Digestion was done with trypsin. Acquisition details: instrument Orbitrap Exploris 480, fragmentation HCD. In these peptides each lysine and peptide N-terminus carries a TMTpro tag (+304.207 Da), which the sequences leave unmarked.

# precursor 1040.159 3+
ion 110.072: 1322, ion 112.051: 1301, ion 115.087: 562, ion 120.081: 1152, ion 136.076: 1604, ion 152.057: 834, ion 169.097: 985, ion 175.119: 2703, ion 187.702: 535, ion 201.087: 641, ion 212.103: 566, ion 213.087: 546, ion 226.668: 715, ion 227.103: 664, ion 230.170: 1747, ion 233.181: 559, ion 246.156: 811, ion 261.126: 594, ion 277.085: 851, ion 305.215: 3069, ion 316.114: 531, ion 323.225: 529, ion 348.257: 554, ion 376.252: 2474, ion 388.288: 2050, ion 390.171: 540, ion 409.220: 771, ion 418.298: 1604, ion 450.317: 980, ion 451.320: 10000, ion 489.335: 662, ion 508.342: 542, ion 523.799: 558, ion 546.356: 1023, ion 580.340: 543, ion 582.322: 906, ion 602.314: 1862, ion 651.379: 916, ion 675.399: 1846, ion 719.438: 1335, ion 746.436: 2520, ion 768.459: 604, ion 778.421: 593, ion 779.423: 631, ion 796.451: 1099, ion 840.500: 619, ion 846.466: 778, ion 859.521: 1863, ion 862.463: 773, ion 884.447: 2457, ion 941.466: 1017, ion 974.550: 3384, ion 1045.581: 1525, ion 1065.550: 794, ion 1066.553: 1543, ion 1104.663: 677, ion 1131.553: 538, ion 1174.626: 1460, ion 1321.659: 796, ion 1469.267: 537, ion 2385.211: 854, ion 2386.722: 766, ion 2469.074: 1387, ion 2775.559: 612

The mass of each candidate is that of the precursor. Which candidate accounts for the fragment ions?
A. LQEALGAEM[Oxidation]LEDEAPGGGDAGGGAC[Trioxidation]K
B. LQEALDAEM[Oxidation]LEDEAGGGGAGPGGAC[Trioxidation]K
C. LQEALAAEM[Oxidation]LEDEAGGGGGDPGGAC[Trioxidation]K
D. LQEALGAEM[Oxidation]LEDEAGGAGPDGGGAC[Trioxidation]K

Candidate B. Match counts for b and y ions: 7 for A, 13 for B, 8 for C and 7 for D.

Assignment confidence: very likely
Explained peaks: {"212.103": "int GPG", "305.215": "whole tag", "316.114": "int DAE", "390.171": "int EM[Oxidation]L", "418.298": "b1", "451.320": "y1", "546.356": "b2", "602.314": "y2", "675.399": "b3", "746.436": "b4", "859.521": "b5", "884.447": "y6", "941.466": "y7", "974.550": "b6", "1045.581": "b7", "1174.626": "b8", "1321.659": "b9"}